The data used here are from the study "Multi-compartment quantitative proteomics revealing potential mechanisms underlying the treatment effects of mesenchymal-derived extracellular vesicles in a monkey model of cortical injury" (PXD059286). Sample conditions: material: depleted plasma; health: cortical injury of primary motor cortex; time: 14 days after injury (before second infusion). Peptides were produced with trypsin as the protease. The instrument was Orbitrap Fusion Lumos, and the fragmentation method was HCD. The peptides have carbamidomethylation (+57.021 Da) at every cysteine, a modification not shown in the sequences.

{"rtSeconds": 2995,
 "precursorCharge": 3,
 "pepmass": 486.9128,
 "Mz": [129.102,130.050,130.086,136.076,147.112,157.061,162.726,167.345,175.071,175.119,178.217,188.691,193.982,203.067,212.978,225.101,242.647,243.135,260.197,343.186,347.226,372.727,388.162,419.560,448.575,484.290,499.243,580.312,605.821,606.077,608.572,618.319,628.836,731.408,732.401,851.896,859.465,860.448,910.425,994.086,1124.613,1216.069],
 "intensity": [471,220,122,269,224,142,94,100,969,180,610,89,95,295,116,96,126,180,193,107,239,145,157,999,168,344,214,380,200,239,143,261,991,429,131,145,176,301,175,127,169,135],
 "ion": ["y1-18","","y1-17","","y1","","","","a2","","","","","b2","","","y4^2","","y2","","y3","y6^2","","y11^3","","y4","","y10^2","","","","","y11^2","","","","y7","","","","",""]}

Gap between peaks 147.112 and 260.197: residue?
Spacing 113.085 -> leucine or isoleucine (L/I), residue mass 113.084.

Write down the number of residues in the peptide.
The peptide has 13 residues.

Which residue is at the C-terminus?
Lysine, K.

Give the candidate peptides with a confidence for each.
DSPGDKDFLHSLK
Match probability: 0.99
Could also be: none close